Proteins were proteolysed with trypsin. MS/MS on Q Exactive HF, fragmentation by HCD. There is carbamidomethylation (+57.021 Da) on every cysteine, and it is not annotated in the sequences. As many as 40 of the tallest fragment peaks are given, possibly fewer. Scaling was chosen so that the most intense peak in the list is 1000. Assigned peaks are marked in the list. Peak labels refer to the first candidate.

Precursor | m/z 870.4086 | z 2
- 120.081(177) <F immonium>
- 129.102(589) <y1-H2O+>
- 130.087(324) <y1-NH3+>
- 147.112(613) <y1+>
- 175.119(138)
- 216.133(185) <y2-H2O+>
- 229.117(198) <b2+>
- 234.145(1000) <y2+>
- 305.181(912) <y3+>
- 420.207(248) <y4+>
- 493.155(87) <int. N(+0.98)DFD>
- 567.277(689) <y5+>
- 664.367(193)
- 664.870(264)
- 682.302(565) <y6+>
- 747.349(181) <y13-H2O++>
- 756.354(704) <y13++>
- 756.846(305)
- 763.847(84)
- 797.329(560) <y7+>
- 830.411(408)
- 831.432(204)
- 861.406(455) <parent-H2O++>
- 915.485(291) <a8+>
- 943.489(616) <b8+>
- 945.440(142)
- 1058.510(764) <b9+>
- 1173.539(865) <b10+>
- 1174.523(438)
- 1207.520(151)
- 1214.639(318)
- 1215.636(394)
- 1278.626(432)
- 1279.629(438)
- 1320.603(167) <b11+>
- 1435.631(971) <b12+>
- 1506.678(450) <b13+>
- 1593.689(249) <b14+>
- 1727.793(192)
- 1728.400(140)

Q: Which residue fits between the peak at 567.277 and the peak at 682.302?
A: Spacing 115.025 -> aspartate (D), residue mass 115.027.

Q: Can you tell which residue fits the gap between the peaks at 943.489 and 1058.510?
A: The spacing comes out at 115.021. That corresponds to asparagine (N) with deamidation, residue mass 115.027.

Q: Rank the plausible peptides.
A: LDETNRTLN(+0.98)DFDASK, probability 0.98

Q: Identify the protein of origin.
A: Myosin heavy chain, muscle (Mhc, P05661), residues 1262 to 1276; it is shared, with other genes numbering 1.

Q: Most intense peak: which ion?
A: m/z 234.145 is identified as y2+, representing the last 2 residues (SK), charge 1+.

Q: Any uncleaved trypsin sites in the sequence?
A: 1 missed, following R6.

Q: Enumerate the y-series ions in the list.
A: y1, y2, y3, y4, y5, y6, y7 and y13.